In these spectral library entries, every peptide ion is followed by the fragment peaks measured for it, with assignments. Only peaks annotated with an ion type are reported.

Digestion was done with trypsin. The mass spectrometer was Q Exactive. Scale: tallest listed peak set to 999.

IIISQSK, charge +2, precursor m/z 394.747
101.070	248	Imm-Q
129.102	271	y1-H2O
130.086	118	y1-NH3
147.112	256	y1
173.128	211	internal IS-CO
198.087	24	internal SQ-H2O
199.180	999	a2
201.123	68	internal IS
216.097	186	internal SQ
216.134	94	y2-H2O
227.175	145	b2
234.144	387	y2
303.130	35	internal SQS
344.193	157	y3-H2O
345.176	203	y3-NH3
362.202	104	y3
449.235	658	y4
544.306	80	y5-H2O
562.317	753	y5
675.401	121	y6
Est. probability: 99%

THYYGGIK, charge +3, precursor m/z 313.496
110.071	136	Imm-H
129.102	149	y1-H2O
130.086	248	y1-NH3
136.075	999	Imm-Y
147.112	315	y1
159.112	17	y3²⁺
211.118	19	a2
221.103	96	b2-H2O
239.113	461	b2
260.196	53	y2
273.134	21	internal HY-CO
301.127	39	internal HY
317.218	78	y3
374.238	189	y4
384.166	68	b3-H2O
402.176	292	b3
Est. probability: 99%

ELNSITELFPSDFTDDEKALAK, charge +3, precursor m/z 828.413
102.055	62	a1
120.081	340	Imm-F
129.102	119	y1-H2O
130.086	41	y1-NH3
147.113	101	y1
174.087	50	internal NS-CO
184.072	95	internal NS-H2O
185.092	42	internal PS
202.082	129	internal NS
203.102	103	internal TE-CO
215.140	492	a2
218.150	104	y2
225.123	143	b2-H2O
228.136	34	internal LN
231.098	496	internal TE
243.135	183	b2
282.110	25	internal PSD-H2O
297.155	53	internal LNS-H2O
300.119	118	internal PSD
315.166	47	internal LNS
326.171	38	internal ITE-H2O
339.166	103	b3-H2O
344.182	331	internal ITE
402.273	63	y4
416.212	28	a4
426.198	195	b4-H2O
444.213	39	b4
447.187	38	internal FPSD
530.369	30	y5
659.409	65	y6
774.434	34	y7
889.459	64	y8
990.503	108	y9
1137.575	130	y10
1252.603	61	y11
1339.632	57	y12
1436.698	999	y13
1583.763	147	y14
Est. probability: 99%

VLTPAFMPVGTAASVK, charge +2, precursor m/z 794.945
120.081	110	Imm-F
129.103	223	y1-H2O
147.113	63	y1
185.165	430	a2
213.160	999	b2
314.205	48	b3
316.166	224	internal PAF
633.360	46	y7
732.427	52	y8
829.480	539	y9
960.508	124	y10
1107.579	65	y11
1178.618	51	y12
1275.668	118	y13
Est. probability: 99%

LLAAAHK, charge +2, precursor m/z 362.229
84.082	38	Imm-K-NH3
86.097	999	Imm-L/I
110.072	150	Imm-H
129.102	38	y1-H2O
130.086	19	y1-NH3
147.113	33	y1
181.109	29	internal AH-CO
185.129	15	internal LA
199.181	458	a2
209.104	59	internal AH
227.176	88	b2
266.162	98	y2-H2O
280.141	27	internal AAH
284.172	161	y2
305.688	20	y6²⁺
337.200	20	y3-H2O
351.178	145	internal AAAH
355.210	60	y3
426.246	90	y4
497.284	475	y5
610.368	154	y6
Est. probability: 99%